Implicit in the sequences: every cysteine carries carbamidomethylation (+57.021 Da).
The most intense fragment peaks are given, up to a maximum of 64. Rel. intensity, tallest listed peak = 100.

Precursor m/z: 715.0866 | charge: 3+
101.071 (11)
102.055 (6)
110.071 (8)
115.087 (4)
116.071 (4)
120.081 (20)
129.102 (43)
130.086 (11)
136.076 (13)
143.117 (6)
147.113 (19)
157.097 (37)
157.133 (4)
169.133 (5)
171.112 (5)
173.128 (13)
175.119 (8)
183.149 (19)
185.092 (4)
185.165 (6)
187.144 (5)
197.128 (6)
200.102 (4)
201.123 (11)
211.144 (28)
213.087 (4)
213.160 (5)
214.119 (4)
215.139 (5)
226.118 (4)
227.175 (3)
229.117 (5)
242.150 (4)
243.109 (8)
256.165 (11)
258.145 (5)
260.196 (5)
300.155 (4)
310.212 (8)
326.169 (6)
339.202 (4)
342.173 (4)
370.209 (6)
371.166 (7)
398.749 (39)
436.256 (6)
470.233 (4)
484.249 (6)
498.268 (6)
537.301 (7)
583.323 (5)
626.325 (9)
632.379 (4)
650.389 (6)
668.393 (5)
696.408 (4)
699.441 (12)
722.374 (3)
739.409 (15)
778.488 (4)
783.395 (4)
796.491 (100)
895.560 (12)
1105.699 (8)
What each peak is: y1 147.113; y2 260.196; y6 699.441; y7 796.491; y7++ 398.749; y8 895.560; y10 1105.699; b1 157.097; b2 256.165; b3 370.209; b4 498.268; b5 626.325; b6 739.409; y1-NH3 130.086; y7-H2O 778.488; a1 129.102; int(VP-CO) 169.133; int(PL-CO) 183.149; int(DP-CO) 185.092; int(LV-CO) 185.165; int(LT-CO) 187.144; int(VP) 197.128; int(PL) 211.144; int(DP) 213.087; int(LV) 213.160; int(VN) 214.119; int(LT) 215.139; int(PQ) 226.118; int(LL) 227.175; int(QL) 242.150; int(NQ) 243.109; int(LAD) 300.155; int(PLV) 310.212; int(DPL) 326.169; int(PQL) 339.202; int(NQQ) 371.166; int(PPQL) 436.256; int(VNQQ) 470.233; int(NQQL) 484.249; int(PPQLT) 537.301; int(PLVPPQ) 632.379; int(PPQLTI) 650.389; immonium Q 101.071
Peptide: [Carbamyl]-LVNQQLLADPLVPPQLTIK 0.99
Modifications: carbamylation on the N-terminus
Elemental formula: C98H167N25O28
Calculated mass: 2142.2412 Da
Precursor error: -1.5 ppm
Matched intensity: 79%
Precursor neutral mass: 2142.238 Da

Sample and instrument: The sample was obtained from Homo sapiens. Conditions of this sample: material: cell line; strain: TYKNUCP. The peptides result from digestion with trypsin. Fragmentation: HCD.